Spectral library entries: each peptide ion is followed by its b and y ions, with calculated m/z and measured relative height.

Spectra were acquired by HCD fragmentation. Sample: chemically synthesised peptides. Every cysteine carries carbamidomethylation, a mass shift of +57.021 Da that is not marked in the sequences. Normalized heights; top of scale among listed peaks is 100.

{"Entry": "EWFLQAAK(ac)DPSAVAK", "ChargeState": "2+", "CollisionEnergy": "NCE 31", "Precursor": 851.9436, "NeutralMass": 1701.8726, "peaks": [[147.113, 5, "y1"], [218.150, 15, "y2"], [316.129, 56, "b2"], [317.218, 9, "y3"], [388.255, 6, "y4"], [463.198, 33, "b3"], [464.759, 1, "y9++"], [475.287, 2, "y5"], [572.340, 100, "y6"], [576.282, 6, "b4"], [687.367, 23, "y7"], [704.340, 3, "b5"], [775.377, 5, "b6"], [846.414, 1, "b7"], [857.473, 19, "y8"], [928.510, 34, "y9"], [999.547, 47, "y10"], [1127.605, 18, "y11"], [1240.690, 13, "y12"], [1387.758, 5, "y13"]]}

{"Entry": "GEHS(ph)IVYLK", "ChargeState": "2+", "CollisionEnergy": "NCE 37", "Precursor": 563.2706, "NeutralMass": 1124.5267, "peaks": [[147.113, 100, "y1"], [187.071, 3, "b2"], [260.197, 38, "y2"], [324.130, 15, "b3"], [423.260, 25, "y3"], [470.239, 18, "y7++"], [491.129, 12, "b4"], [522.329, 8, "y4"], [604.213, 10, "b5"], [635.413, 4, "y5"], [703.281, 26, "b6"], [866.344, 8, "b7"]]}

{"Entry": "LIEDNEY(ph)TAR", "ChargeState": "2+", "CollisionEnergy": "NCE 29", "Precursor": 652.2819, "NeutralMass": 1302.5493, "peaks": [[175.119, 11, "y1"], [227.175, 45, "b2"], [246.156, 6, "y2"], [347.204, 10, "y3"], [356.218, 4, "b3"], [417.163, 5, "y6++"], [539.198, 3, "y8++"], [590.233, 23, "y4"], [595.740, 7, "y9++"], [719.276, 13, "y5"], [833.319, 35, "y6"], [948.346, 68, "y7"], [1077.388, 100, "y8"], [1190.473, 9, "y9"]]}